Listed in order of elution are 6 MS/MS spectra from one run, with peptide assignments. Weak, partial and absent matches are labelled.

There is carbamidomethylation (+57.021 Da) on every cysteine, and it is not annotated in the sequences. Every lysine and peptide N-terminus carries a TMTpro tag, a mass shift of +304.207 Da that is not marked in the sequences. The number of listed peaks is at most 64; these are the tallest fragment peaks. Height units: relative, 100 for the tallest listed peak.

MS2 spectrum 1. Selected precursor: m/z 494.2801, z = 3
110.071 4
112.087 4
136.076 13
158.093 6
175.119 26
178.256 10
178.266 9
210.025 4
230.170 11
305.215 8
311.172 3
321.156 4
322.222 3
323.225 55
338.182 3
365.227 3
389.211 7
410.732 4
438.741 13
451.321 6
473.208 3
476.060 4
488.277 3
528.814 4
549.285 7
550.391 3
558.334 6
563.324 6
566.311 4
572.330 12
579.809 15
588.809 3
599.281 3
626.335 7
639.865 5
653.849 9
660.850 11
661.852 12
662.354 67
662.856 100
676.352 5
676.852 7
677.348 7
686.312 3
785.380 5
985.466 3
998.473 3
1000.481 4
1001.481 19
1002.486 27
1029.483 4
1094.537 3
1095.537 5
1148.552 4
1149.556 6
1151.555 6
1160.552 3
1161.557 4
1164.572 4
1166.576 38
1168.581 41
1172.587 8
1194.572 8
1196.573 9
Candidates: unidentified

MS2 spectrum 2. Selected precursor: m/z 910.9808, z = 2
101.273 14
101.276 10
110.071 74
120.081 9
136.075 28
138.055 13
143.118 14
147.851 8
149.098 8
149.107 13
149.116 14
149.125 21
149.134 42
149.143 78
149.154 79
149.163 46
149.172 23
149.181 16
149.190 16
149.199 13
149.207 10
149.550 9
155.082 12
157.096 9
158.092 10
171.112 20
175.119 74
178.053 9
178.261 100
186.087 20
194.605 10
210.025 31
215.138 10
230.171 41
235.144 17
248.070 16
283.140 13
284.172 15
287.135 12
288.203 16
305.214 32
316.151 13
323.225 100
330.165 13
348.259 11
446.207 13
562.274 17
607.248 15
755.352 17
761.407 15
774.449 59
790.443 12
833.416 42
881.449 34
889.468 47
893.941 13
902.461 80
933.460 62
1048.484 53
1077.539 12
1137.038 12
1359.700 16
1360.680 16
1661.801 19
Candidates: no reliable match

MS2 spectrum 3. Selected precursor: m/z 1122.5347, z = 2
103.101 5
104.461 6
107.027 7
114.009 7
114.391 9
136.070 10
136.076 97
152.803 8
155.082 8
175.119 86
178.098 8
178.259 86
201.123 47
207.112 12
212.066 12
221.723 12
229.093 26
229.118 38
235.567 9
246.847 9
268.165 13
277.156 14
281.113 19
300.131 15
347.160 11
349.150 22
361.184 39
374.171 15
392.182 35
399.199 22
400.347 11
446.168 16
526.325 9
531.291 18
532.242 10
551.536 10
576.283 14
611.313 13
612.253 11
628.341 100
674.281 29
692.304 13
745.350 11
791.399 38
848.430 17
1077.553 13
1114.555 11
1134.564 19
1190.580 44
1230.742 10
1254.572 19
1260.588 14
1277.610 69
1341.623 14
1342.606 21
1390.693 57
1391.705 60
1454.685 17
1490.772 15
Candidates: unidentified

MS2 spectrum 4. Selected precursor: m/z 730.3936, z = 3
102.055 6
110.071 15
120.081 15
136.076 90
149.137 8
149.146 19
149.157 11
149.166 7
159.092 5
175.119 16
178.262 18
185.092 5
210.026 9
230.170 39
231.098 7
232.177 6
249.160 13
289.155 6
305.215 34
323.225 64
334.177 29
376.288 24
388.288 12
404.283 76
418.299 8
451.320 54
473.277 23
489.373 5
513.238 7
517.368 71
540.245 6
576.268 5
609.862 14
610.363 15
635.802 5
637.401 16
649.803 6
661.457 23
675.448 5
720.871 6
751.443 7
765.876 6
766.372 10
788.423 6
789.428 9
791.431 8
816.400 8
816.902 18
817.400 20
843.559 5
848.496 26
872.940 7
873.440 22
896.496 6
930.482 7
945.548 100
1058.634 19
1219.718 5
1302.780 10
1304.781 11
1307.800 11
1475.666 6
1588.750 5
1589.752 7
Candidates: no reliable match

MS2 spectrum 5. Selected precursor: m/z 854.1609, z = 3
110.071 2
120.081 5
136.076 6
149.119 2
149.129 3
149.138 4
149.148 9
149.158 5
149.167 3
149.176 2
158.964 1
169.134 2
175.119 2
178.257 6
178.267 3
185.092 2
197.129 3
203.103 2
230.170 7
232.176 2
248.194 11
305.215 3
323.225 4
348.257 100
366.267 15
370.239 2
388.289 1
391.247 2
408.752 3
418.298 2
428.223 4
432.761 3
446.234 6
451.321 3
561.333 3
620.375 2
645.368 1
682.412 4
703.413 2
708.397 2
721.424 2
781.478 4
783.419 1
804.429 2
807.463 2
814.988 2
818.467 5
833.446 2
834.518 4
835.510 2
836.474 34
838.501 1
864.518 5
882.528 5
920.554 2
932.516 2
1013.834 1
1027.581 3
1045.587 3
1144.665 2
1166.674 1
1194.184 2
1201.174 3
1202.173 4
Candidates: {"GQAFVIFKEVTSATNALR": 0.80}
Peak labels: 175.119 is y1 | 645.368 is y6 | 833.446 is y8 | 932.516 is y9 | 561.333 is b3 | 708.397 is b4 | 807.463 is b5 | 920.554 is b6 | 814.988 is b9 2+ | 864.518 is b10 2+ | 1027.581 is y16-NH3 2+ | 120.081 is imm F | 305.215 is tag ion

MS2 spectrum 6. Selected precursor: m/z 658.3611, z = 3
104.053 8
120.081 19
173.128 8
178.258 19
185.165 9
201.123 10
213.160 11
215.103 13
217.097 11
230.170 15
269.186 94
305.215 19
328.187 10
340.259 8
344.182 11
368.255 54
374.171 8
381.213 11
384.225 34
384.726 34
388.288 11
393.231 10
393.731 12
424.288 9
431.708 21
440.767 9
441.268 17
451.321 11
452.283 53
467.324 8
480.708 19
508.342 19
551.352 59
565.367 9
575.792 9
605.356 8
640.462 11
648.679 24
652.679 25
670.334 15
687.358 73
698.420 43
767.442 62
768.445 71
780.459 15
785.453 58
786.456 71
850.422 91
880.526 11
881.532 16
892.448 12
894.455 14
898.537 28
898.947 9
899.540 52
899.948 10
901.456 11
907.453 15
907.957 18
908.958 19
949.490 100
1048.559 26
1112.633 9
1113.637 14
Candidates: none found

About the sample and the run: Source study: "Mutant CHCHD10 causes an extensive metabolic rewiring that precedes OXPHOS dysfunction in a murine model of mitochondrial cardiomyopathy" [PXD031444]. Sample from Mus musculus. The sample: material: heart. Digestion was done with trypsin. Instrument = Orbitrap Fusion Lumos; fragmentation = HCD.